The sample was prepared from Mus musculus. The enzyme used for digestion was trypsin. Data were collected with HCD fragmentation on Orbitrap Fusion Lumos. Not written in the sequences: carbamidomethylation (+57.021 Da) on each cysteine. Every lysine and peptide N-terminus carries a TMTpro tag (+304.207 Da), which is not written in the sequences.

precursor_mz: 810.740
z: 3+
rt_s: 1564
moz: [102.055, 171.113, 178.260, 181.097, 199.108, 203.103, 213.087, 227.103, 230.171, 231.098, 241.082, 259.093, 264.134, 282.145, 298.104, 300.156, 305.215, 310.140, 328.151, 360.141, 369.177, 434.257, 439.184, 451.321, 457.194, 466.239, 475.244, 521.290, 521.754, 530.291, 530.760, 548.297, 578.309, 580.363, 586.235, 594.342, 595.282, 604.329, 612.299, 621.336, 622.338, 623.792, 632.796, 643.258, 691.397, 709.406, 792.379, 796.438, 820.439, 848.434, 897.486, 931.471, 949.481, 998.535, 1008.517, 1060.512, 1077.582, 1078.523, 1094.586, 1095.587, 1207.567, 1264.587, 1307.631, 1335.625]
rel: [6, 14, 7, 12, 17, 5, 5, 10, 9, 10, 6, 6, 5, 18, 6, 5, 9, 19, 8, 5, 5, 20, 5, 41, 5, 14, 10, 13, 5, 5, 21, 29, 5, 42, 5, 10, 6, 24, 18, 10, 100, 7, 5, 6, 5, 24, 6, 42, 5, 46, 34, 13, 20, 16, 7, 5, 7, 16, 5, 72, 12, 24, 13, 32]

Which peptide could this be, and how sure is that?
1) ESTPETEEGAPTTSEEK (confidence 0.99)

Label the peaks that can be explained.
{"immonium E": 102.055, "int TP-CO": 171.113, "int TP-H2O": 181.097, "int TP": 199.108, "int TT": 203.103, "int ET-H2O": 213.087, "int PE": 227.103, "int ET": 231.098, "int EE-H2O": 241.082, "int EE": 259.093, "int PTT-H2O": 282.145, "int PTT": 300.156, "intact tag": 305.215, "int TPE-H2O": 310.140, "int TPE": 328.151, "int ETE": 360.141, "b1": 434.257, "y1": 451.321, "int PETE": 457.194, "b2": 521.290, "y7++": 548.297, "y2": 580.363, "int PETEE": 586.235, "a3": 594.342, "b3-H2O": 604.329, "b3": 622.338, "int PETEEG": 643.258, "y3-H2O": 691.397, "y3": 709.406, "y4": 796.438, "a5": 820.439, "b5": 848.434, "y5": 897.486, "b6-H2O": 931.471, "b6": 949.481, "y6": 998.535, "b7-H2O": 1060.512, "y7-H2O": 1077.582, "b7": 1078.523, "y7": 1095.587, "b8": 1207.567, "b9": 1264.587, "a10": 1307.631, "b10": 1335.625}

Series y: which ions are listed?
y1, y2, y3, y4, y5, y6 and y7.

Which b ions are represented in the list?
b1, b2, b3, b5, b6, b7, b8, b9 and b10.

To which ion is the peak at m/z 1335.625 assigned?
The identity of the m/z 1335.625 peak is b10: the first 10 residues (ESTPETEEGA), charge 1+.